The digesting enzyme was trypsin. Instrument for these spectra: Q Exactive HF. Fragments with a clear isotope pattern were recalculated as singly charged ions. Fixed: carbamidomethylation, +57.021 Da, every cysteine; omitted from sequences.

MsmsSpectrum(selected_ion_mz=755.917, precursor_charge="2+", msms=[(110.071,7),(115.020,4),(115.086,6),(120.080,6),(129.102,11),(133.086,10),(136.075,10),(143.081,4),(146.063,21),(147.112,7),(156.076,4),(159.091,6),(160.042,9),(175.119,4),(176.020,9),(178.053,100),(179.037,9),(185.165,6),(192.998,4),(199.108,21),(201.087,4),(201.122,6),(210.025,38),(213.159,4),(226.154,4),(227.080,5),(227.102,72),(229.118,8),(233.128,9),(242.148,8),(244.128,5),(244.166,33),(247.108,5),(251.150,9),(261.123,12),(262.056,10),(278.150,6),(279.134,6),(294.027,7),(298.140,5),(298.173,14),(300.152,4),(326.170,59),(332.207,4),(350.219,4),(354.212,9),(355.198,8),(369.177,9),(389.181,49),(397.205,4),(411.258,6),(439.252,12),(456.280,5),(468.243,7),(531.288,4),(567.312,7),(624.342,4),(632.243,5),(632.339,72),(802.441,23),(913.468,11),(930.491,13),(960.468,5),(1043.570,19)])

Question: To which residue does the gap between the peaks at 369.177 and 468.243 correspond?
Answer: The separation is 99.066, consistent with valine (V) at residue mass 99.068.

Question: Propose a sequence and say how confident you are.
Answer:
1. AAPEVLQGIPYQPK: almost certain

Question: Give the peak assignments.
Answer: y1 at 147.112, y2 at 244.166, y5 at 632.339, y7 at 802.441, y8 at 930.491, y9 at 1043.570, b2 at 143.081, b4 at 369.177, b5 at 468.243, y1-18 at 129.102, y2-18 at 226.154, y3-18 at 354.212, y3-17 at 355.198, y8-17 at 913.468, a2 at 115.086, internal APE at 298.140, internal PEV at 326.170, internal PYQ at 389.181, internal APEV at 397.205, internal PEVL at 439.252, internal PEVLQ at 567.312, immonium Y at 136.075

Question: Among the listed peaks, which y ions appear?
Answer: y1, y2, y5, y7, y8 and y9.

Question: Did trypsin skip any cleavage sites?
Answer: Missed cleavages: none.